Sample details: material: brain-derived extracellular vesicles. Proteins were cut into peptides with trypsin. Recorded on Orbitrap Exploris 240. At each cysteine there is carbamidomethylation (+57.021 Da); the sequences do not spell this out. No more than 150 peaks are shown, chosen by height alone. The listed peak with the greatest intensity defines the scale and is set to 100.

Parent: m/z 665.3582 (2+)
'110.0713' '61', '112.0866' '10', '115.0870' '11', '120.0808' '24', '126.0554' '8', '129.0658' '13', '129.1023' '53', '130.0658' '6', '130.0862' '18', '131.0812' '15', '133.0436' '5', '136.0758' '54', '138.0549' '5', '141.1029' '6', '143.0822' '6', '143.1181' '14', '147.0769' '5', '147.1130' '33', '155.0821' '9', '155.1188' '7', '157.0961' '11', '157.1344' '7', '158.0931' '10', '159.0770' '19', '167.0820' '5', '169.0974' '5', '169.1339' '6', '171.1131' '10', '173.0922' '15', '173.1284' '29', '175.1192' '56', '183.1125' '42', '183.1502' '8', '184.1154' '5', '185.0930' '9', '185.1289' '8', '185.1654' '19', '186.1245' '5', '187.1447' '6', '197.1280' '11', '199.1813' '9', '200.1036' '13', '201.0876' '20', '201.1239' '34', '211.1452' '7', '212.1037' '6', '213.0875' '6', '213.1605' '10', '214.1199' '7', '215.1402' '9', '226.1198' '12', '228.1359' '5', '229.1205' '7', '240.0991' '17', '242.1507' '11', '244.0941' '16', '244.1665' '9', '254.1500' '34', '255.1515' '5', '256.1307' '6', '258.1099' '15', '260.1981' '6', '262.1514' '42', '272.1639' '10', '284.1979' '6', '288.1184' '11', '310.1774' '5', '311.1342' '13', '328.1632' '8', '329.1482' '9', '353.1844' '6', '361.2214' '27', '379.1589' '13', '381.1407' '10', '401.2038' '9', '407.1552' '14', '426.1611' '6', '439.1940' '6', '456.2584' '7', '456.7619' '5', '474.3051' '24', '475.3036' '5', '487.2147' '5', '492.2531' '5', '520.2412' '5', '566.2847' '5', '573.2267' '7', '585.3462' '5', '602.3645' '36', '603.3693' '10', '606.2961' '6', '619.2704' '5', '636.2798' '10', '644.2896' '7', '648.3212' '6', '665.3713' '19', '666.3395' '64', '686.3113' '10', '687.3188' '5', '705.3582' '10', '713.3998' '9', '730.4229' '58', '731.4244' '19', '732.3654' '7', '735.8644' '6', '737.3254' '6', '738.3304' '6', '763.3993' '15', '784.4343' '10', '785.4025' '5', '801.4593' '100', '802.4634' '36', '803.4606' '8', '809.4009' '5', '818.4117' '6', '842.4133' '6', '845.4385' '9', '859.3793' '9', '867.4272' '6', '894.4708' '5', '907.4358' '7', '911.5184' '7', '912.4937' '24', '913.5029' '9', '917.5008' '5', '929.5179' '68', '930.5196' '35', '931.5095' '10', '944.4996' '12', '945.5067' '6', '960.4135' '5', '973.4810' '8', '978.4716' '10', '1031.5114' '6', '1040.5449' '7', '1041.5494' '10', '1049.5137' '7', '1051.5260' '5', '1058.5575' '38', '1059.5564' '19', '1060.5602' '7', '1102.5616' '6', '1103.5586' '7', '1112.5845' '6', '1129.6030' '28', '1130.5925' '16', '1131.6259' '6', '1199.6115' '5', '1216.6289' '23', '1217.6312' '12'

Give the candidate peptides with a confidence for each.
LSAEQAQQLVSR
Probability correct: 0.99
Lower-ranked matches: none

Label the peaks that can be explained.
- 112.0866: imm(R-NH3)
- 131.0812: SA-CO internal
- 158.0931: y1-NH3
- 159.0770: SA internal
- 173.0922: AE-CO internal
- 173.1284: a2
- 175.1192: y1
- 183.1125: b2-H2O
- 184.1154: b2-H2O M+1
- 185.1654: LV-CO internal
- 200.1036: QA internal
- 201.0876: AE internal
- 201.1239: b2
- 213.1605: LV internal
- 240.0991: EQ-H2O internal
- 242.1507: QL internal
- 244.1665: a3
- 254.1500: b3-H2O
- 255.1515: b3-H2O M+1
- 258.1099: EQ internal
- 262.1514: y2
- 272.1639: b3
- 288.1184: SAE internal
- 311.1342: AEQ-H2O internal
- 328.1632: QAQ internal
- 329.1482: AEQ internal
- 361.2214: y3
- 401.2038: b4
- 456.2584: y8-H2O++
- 456.7619: y8-H2O++ M+1
- 474.3051: y4
- 602.3645: y5
- 603.3693: y5 M+1
- 713.3998: y6-NH3
- 730.4229: y6
- 731.4244: y6 M+1
- 784.4343: y7-NH3
- 801.4593: y7
- 802.4634: y7 M+1
- 803.4606: y7 M+2
- 912.4937: y8-NH3
- 913.5029: y8-NH3 M+1
- 929.5179: y8
- 930.5196: y8 M+1
- 1040.5449: y9-H2O
- 1058.5575: y9
- 1059.5564: y9 M+1
- 1060.5602: y9 M+2
- 1129.6030: y10
- 1199.6115: y11-NH3
- 1216.6289: y11
- 1217.6312: y11 M+1
Probably co-isolated: HGCAFLVDEVQTGGGCTGK, 3+, precursor 664.97. Ions: y1 147.1130, b5 573.2267, y7 636.2798, b6 686.3113, y8 737.3254